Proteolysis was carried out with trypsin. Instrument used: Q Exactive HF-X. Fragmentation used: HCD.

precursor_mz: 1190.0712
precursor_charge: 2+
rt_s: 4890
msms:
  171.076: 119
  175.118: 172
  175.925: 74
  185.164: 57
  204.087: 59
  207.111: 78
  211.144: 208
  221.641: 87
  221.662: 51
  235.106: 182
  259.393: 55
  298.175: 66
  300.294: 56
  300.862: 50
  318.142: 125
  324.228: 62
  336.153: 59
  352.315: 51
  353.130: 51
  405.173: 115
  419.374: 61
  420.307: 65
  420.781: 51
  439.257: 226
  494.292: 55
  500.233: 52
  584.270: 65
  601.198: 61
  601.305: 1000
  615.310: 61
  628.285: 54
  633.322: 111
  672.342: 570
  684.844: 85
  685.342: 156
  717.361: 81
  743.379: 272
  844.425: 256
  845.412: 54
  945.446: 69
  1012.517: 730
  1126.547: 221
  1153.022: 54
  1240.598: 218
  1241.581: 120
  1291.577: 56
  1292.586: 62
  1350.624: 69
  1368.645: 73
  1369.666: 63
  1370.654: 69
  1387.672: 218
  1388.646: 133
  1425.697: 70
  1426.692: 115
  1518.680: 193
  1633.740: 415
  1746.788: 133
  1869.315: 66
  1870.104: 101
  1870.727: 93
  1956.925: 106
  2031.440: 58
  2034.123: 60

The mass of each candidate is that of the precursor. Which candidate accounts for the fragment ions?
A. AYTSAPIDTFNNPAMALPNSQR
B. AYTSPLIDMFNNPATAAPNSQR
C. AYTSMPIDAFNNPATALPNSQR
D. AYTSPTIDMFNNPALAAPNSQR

B, sequence AYTSPLIDMFNNPATAAPNSQR. Number of matched b and y ions: 5 for A, 15 for B, 5 for C and 7 for D.

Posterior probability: 0.99
Peak labels: y(1) (175.118) | a(2) (207.111) | internal PL (211.144) | b(2) (235.106) | internal SPL (298.175) | b(3)-18 (318.142) | internal PLI (324.228) | b(3) (336.153) | b(4)-18 (405.173) | internal PLID (439.257) | y(5)-17 (584.270) | y(5) (601.305) | b(6)-18 (615.310) | b(6) (633.322) | y(6) (672.342) | y(13)-18(2+) (685.342) | internal PLIDMF (717.361) | y(7) (743.379) | y(8) (844.425) | y(10) (1012.517) | y(11) (1126.547) | y(12) (1240.598) | b(12)-17 (1350.624) | y(13)-18 (1369.666) | y(13)-17 (1370.654) | y(13) (1387.672) | b(14)-17 (1518.680) | y(15) (1633.740) | y(16) (1746.788) | y(18) (1956.925)